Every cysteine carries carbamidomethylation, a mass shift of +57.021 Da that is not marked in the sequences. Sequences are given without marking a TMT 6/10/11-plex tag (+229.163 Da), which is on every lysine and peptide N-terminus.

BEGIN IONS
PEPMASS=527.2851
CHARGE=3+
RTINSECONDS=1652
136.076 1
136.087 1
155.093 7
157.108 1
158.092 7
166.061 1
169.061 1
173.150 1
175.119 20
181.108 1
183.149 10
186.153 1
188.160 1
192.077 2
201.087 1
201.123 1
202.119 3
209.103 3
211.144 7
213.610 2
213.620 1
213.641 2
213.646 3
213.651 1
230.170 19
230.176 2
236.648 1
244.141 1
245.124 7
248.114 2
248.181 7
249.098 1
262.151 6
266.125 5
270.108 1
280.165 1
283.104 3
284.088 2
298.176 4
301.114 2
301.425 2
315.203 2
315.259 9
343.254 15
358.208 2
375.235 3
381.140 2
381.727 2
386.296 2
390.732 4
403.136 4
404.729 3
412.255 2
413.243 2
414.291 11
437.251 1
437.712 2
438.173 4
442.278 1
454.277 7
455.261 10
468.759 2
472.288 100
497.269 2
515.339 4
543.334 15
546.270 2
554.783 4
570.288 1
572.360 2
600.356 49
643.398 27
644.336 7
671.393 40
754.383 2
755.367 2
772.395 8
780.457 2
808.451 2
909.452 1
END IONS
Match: IAEGAHQGDPLSR - almost certain
Formula: C64[13C]4H111N20[15N]O22 | Calculated monoisotopic mass: 1578.8317 Da | Bonds covered: 12 of 12 | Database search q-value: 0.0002 | Species: Mus musculus | Measured neutral mass: 1578.833 Da
Peak annotations: y4 (472.288), b4 (600.356), b5 (671.393), a5 (643.398), y1 (175.119), cleaved tag (230.170), b1 (343.254), b3 (543.334), b2 (414.291), int. PL-CO (183.149), y4-NH3 (455.261), a1 (315.259), y7 (772.395), int. PL (211.144), y2-NH3 (245.124), y6 (644.336), y4-H2O (454.277), y1-NH3 (158.092), y2 (262.151), int. HQ (266.125), a3 (515.339), int. PLS (298.176), b9^2 (554.783), int. HQGD (438.173), y3 (375.235), b6^2 (404.729), int. AH (209.103), y7-NH3 (755.367), a6 (780.457), b6 (808.451), y7-H2O (754.383), y3-NH3 (358.208), int. QGD (301.114), b9-NH3^2 (546.270), a4 (572.360), a2 (386.296), b8^2 (497.269), b7^2 (468.759), y2-H2O (244.141), int. LS (201.123), y1-H2O (157.108), int. AE (201.087), y4^2 (236.648), int. PLS-H2O (280.165), y5-NH3 (570.288), int. GDP (270.108), int. AH-CO (181.108), y8 (909.452)

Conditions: This one is from Mus musculus. Protein cleavage by trypsin. Note that the data were acquired on Q Exactive HF with HCD fragmentation.